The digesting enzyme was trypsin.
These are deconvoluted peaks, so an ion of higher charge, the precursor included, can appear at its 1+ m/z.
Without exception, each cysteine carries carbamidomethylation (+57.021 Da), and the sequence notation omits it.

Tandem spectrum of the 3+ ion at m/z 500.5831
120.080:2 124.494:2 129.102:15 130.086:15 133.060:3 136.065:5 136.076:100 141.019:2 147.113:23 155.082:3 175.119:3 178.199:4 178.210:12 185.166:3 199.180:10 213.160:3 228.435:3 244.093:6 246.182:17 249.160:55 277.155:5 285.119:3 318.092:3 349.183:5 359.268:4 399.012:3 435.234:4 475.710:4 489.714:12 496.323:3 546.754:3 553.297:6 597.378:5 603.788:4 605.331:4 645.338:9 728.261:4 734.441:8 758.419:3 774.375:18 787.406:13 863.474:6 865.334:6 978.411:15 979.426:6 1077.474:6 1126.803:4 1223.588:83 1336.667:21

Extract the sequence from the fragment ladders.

Precursor record: m/z 500.5831 | charge 3+ | neutral mass 1498.727 Da.

y series | from C-terminus | start H2O + H+ (19.018):
y1 147.113: +128.095 = K
y2 246.182: +99.069 = V
y3 359.268: +113.086 = L/I
y4 496.323: +137.055 = H
y5 597.378: +101.055 = T
y6 734.441: +137.063 = H
y7 863.474: +129.033 = E
y? 1223.588: +360.114 = a stretch of undetermined residues
y? 1336.667: +113.079 = L/I
Mass difference, last y ion to MH+: 163.07 = Y

Putting the steps together: YL<gap 360.114>EHTHLVK. This is not a full sequence. L = Leu or Ile.

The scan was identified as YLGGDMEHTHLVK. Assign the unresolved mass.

360.114: GGDM, 360.110 by calculation
Whole peptide: calculated 1498.724 Da, measured 1498.727.

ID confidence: firm, 99%
Marked peaks: 129.102 (y1-H2O) | 130.086 (y1-NH3) | 136.076 (Y immonium) | 147.113 (y1) | 185.166 (int LV-CO) | 213.160 (int LV) | 246.182 (y2) | 249.160 (a2) | 277.155 (b2) | 359.268 (y3) | 496.323 (y4) | 546.754 (y9-NH3²⁺) | 597.378 (y5) | 603.788 (y11-NH3²⁺) | 734.441 (y6) | 863.474 (y7) | 1223.588 (y11) | 1336.667 (y12)